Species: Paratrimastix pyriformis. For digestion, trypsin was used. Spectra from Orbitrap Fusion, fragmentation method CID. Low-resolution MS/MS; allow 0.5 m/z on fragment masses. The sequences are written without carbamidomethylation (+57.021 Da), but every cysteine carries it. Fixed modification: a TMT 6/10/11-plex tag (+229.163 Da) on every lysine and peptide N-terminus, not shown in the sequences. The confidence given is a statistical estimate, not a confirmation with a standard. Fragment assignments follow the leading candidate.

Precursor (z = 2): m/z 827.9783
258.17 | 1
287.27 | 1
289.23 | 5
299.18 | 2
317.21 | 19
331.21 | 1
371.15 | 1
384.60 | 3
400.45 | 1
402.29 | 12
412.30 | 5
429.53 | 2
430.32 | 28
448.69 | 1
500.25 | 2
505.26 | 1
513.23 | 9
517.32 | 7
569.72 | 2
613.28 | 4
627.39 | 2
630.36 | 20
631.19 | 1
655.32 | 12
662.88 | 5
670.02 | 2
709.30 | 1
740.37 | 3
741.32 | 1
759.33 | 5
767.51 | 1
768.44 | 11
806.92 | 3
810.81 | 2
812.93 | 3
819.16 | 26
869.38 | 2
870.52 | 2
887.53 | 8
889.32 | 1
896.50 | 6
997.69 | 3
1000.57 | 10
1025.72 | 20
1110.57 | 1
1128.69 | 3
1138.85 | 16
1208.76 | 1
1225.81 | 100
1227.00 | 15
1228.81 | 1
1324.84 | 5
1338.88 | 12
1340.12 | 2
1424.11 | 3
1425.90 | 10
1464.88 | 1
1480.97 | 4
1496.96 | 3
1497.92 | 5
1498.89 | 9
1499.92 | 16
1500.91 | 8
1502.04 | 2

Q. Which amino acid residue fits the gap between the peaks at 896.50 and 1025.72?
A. Difference 129.22, in line with glutamate (E) (residue mass 129.04).

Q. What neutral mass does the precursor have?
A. It comes to 1653.942 Da, via (m/z − 1.00728) × 2.

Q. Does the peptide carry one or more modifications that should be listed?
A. No, none to report.

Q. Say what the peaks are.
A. 331.21 y3+, 517.32 y4+, 630.36 y5+, 759.33 y6+, 887.53 y7+, 1000.57 y8+, 1128.69 y9+, 1225.81 y10+, 1338.88 y11+, 317.21 b1+, 430.32 b2+, 655.32 b4+, 768.44 b5+, 896.50 b6+, 1025.72 b7+, 1138.85 b8+, 1324.84 b9+, 1480.97 b11+, 412.30 b2-H2O+, 289.23 a1+, 402.29 a2+, 740.37 a5+, 997.69 a7+, 819.16 parent-H2O++, 631.19 y5+ M+1, 1227.00 y10+ M+1

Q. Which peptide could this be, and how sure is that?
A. SLPQLQELWVGR
Probability correct: 99%

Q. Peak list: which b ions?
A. b1, b2, b4, b5, b6, b7, b8, b9 and b11.

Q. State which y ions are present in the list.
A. y3, y4, y5, y6, y7, y8, y9, y10 and y11.

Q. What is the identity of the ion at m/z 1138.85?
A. m/z 1138.85, ion b8+, the first 8 residues (SLPQLQEL), charge 1+.

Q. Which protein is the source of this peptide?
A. Pyruvate:ferredoxin oxidoreductase (PAPYR_12211, A0ABQ8U3W5), residues 1666 to 1677.